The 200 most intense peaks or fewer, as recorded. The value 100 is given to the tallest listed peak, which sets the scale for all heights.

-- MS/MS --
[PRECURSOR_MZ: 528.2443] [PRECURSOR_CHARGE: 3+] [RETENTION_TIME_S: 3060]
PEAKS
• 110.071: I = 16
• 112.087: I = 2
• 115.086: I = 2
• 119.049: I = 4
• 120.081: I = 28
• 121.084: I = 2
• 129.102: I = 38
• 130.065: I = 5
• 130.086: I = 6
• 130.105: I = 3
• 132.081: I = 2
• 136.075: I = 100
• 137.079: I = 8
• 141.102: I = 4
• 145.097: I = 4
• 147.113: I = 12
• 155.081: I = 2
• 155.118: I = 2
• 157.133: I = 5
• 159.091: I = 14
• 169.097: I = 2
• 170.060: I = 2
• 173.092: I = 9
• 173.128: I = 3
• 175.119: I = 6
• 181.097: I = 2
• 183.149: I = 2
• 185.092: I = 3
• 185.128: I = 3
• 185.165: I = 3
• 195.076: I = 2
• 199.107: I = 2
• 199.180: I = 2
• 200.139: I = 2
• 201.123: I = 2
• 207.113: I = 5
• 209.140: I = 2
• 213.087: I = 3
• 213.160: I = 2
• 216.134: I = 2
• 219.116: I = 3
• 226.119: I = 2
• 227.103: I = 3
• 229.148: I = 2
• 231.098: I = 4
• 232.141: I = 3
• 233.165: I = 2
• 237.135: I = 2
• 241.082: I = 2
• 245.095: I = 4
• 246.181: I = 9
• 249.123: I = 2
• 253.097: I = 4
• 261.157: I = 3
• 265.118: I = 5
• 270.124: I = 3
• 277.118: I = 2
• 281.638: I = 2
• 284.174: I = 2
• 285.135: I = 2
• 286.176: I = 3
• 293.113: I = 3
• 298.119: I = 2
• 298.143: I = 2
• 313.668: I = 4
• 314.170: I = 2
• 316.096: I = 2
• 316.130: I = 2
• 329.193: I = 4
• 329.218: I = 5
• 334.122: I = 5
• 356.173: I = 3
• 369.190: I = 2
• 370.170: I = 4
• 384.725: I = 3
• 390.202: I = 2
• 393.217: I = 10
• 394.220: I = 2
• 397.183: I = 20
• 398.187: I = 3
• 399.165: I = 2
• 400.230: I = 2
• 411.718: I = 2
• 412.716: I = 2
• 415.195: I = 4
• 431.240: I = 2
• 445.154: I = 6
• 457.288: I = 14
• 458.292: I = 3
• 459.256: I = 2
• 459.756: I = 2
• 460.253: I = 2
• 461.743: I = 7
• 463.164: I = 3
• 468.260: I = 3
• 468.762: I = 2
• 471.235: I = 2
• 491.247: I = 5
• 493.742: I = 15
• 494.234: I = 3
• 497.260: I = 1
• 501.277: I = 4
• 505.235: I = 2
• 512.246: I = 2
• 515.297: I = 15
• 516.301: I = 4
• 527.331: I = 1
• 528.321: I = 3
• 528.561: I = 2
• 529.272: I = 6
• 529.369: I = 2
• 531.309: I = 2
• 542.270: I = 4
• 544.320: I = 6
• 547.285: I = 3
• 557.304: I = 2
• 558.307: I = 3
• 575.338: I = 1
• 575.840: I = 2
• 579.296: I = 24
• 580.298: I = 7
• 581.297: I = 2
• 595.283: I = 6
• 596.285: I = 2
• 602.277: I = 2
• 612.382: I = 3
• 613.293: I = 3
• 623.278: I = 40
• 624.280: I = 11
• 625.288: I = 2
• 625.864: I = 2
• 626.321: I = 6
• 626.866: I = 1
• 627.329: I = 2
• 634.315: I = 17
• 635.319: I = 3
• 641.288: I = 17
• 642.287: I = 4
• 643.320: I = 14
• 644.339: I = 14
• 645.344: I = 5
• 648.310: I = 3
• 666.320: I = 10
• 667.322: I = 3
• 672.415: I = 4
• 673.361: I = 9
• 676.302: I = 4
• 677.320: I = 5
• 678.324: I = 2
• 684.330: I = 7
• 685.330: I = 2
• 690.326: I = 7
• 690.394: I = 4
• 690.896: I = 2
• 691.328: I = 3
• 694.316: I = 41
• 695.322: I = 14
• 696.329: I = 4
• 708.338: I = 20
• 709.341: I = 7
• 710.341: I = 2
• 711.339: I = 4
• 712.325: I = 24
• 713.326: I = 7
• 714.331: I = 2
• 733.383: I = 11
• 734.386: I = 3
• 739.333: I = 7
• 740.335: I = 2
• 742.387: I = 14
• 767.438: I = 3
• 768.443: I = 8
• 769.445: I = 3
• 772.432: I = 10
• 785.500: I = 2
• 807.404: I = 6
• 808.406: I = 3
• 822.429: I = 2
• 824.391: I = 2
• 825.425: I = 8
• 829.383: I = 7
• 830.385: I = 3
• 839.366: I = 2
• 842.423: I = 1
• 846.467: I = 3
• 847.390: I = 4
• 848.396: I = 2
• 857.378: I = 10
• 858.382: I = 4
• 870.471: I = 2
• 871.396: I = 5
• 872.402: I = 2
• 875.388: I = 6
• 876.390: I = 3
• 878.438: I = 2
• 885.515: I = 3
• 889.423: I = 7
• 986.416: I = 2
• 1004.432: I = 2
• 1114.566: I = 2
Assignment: EERPEAYEWM(+15.99)VK (0.99)
Chemical formula: C70H103N17O23S
Monoisotopic mass: 1581.7133 Da
Precursor error: -1.4 ppm
Explained intensity: 54%
Bonds covered: 9 of 11
Neutral mass: 1581.711 Da
Residues the ladder does not order: E1-R3
Interpreted peaks:
147.113  y1
246.181  y2
393.217  y3
579.296  y4
708.338  y5
871.396  y6
415.195  b3
512.246  b4
641.288  b5
712.325  b6
875.388  b7
1004.432  b8
129.102  y1-H2O
130.086  y1-NH3
329.218  y3-CH4SO
515.297  y4-CH4SO
281.638  y4-NH3(2+)
644.339  y5-CH4SO
690.326  y5-H2O
807.404  y6-CH4SO
878.438  y7-CH4SO
241.082  b2-H2O
397.183  b3-H2O
494.234  b4-H2O
623.278  b5-H2O
694.316  b6-H2O
857.378  b7-H2O
986.416  b8-H2O
231.098  a2
613.293  a5
684.330  a6
847.390  a7
199.107  internal PE-CO
227.103  internal PE
265.118  internal YE-CO
293.113  internal YE
298.119  internal EW-H2O
316.130  internal EW
334.122  internal WM(+15.99)
445.154  internal EWM(+15.99)-H2O
463.164  internal EWM(+15.99)
112.087  imm R-NH3
136.075  imm Y
159.091  imm W
130.105  y1-H2O isotope
137.079  imm Y isotope
394.220  y3 isotope
398.187  b3-H2O isotope
516.301  y4-CH4SO isotope
580.298  y4 isotope
581.297  y4 2nd isotope
624.280  b5-H2O isotope
625.288  b5-H2O 2nd isotope
642.287  b5 isotope
645.344  y5-CH4SO isotope
685.330  a6 isotope
691.328  y5-H2O isotope
695.322  b6-H2O isotope
696.329  b6-H2O 2nd isotope
709.341  y5 isotope
710.341  y5 2nd isotope
713.326  b6 isotope
714.331  b6 2nd isotope
808.406  y6-CH4SO isotope
848.396  a7 isotope
858.382  b7-H2O isotope
872.402  y6 isotope
876.390  b7 isotope

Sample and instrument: Protease for the digest: trypsin. Mass spectrometer: Orbitrap Exploris 480. Fragmentation method: HCD.